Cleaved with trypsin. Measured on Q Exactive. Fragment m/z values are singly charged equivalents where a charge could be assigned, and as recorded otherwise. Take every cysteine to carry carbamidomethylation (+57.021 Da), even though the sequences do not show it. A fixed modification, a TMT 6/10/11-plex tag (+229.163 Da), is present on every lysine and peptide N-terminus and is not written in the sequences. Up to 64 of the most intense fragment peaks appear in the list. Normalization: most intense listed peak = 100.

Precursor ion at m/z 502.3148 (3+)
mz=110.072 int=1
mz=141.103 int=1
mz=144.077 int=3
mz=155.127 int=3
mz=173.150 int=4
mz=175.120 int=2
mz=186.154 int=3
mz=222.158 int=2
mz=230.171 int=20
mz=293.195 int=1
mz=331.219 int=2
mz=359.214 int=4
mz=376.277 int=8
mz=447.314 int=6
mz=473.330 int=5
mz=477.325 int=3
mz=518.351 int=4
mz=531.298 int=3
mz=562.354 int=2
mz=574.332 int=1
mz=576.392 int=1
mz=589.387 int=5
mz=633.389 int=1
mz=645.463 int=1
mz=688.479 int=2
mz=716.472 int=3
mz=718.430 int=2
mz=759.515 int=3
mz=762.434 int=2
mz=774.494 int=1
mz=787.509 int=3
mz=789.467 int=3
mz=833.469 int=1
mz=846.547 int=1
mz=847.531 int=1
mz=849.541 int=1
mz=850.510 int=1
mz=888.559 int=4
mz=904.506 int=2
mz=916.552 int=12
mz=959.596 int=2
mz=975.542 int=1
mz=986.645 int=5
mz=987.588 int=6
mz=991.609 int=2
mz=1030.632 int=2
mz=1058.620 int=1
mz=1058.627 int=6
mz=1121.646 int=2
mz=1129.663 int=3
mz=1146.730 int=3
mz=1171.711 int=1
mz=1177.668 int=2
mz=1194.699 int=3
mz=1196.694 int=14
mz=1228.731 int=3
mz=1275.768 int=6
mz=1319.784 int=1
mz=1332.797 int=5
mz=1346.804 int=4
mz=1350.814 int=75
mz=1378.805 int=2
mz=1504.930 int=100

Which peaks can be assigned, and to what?
y1 +K 376.277 | y2 +A 447.314 | y3 +A 518.351 | y4 +A 589.387 | y5 +E 718.430 | y6 +A 789.467 | y7 +K 1146.730 | b1 +E 359.214 | b2 +K 716.472 | b3 +A 787.509 | b4 +E 916.552 | b5 +A 987.588 | b6 +A 1058.627 | b7 +A 1129.663 | a1 331.219 | a2 688.479 | a3 759.515 | a4 888.559 | a5 959.596 | a6 1030.632 | prec 1504.930 | cleaved tag 230.171

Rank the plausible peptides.
1. EKAEAAAK, very strong, 99%

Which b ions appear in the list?
b1, b2, b3, b4, b5, b6 and b7.